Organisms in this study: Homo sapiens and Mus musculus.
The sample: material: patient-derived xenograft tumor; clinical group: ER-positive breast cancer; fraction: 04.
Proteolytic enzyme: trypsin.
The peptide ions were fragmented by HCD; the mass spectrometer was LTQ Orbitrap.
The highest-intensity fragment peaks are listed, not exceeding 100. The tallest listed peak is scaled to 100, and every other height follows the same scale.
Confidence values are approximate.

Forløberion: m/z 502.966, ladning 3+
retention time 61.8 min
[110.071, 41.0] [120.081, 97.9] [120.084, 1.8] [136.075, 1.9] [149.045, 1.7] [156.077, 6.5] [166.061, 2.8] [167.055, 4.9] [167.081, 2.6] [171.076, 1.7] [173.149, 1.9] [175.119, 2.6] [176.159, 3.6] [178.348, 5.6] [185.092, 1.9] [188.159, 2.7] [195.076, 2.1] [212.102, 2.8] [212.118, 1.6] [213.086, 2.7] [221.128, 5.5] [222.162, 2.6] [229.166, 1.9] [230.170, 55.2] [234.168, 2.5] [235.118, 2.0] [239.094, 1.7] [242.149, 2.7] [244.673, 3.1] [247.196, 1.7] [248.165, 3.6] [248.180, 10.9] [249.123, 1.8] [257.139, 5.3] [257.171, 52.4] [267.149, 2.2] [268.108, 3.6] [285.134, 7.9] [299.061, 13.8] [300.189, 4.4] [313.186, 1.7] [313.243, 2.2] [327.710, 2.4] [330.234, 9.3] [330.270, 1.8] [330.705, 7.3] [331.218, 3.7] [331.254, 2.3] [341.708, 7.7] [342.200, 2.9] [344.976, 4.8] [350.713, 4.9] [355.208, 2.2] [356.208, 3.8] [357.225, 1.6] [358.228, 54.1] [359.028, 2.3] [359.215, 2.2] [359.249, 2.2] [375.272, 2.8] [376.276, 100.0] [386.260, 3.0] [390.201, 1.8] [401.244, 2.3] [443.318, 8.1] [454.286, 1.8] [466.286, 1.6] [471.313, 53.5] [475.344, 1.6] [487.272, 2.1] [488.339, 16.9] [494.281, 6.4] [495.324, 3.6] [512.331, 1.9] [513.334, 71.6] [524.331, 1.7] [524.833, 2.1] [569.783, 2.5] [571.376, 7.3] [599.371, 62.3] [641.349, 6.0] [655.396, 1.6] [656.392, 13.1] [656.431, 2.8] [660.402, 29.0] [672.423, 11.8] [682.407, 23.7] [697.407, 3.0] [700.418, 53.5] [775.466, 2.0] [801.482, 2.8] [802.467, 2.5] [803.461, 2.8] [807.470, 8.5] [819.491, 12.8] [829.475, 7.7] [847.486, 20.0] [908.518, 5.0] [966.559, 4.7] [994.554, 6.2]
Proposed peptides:
  (+229.16)-QLQTFFHK(+229.16) (very likely)
  (+229.16)-QIQTFFHK(+229.16) (long shot)
The I/L forms fit the peaks equally well.
Modifications: a TMT 6/10/11-plex tag on the N-terminus and a TMT 6/10/11-plex tag on K8 | Formula: C66[13C]8H113N15[15N]2O16 | Matched intensity: 78% | Cleavages seen: 7 of 7 | Stretches of unproven order: none
Peaks accounted for (best match): 110.071: Imm-H, 120.081: Imm-F, 221.128: TF-CO internal, 230.170: intact tag, 242.149: LQ internal, 249.123: TF internal, 257.139: FH-CO internal, 257.171: y2++, 285.134: FH internal, 330.234: a1+, 330.705: y3++, 358.228: b1+, 359.249: y1-NH3+, 376.276: y1+, 443.318: a2+, 454.286: b2-NH3+, 471.313: b2+, 495.324: y2-H2O+, 513.334: y2+, 571.376: a3+, 599.371: b3+, 660.402: y3+, 672.423: a4+, 682.407: b4-H2O+, 700.418: b4+, 807.470: y4+, 819.491: a5+, 829.475: b5-H2O+, 847.486: b5+, 908.518: y5+, 966.559: a6+, 994.554: b6+